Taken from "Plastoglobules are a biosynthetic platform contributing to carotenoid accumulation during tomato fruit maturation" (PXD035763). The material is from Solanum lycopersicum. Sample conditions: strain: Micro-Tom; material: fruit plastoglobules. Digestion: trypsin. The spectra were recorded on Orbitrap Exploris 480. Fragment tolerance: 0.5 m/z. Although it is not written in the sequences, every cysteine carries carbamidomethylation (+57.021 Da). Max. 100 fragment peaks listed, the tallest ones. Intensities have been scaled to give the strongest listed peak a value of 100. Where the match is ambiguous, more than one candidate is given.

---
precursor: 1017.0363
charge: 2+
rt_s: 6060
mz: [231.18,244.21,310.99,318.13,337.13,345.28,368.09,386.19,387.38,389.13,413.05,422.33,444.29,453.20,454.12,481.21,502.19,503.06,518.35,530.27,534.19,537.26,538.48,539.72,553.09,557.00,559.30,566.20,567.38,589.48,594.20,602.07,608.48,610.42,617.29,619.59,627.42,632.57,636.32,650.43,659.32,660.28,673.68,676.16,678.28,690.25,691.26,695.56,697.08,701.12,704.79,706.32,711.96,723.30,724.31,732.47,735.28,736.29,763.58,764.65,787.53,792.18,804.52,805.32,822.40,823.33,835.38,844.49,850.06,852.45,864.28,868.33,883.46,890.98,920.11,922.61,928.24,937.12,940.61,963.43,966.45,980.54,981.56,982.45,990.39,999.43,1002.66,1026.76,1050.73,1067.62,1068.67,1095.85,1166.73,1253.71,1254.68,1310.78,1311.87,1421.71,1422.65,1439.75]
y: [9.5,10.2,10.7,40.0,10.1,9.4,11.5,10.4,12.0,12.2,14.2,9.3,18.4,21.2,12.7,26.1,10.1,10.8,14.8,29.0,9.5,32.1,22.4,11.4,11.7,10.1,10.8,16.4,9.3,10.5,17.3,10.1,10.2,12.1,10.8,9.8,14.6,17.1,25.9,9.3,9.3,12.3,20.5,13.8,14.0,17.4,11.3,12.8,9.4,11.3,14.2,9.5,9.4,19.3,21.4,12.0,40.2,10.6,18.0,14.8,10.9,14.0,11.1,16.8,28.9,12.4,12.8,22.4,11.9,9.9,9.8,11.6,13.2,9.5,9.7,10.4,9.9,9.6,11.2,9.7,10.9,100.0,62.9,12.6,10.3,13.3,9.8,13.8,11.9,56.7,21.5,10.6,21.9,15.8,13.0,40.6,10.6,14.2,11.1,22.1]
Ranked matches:
1) LGM[Oxidation]YIEGSVSPPLNDVVVK 0.99
Modified residues: oxidation on M3
Theoretical neutral mass: 2032.0551 Da
Bonds covered: 12 of 18
Stretches of unproven order: L1-M3, P12-N14, V17-K19
Assignments:
- b3, 318.13
- y3, 345.28
- y4, 444.29
- a4, 453.20
- b4, 481.21
- y5, 559.30
- b5, 594.20
- y12++, 627.42
- b6, 723.30
- y8, 883.46
- b9, 966.45
- y9, 980.54
- y9 M+1, 981.56
- y10, 1067.62
- y10 M+1, 1068.67
- y11, 1166.73
- y12, 1253.71
- y12 M+1, 1254.68
- y13, 1310.78
- y13 M+1, 1311.87
- y14-H2O, 1421.71
- y14-H2O M+1, 1422.65
- y14, 1439.75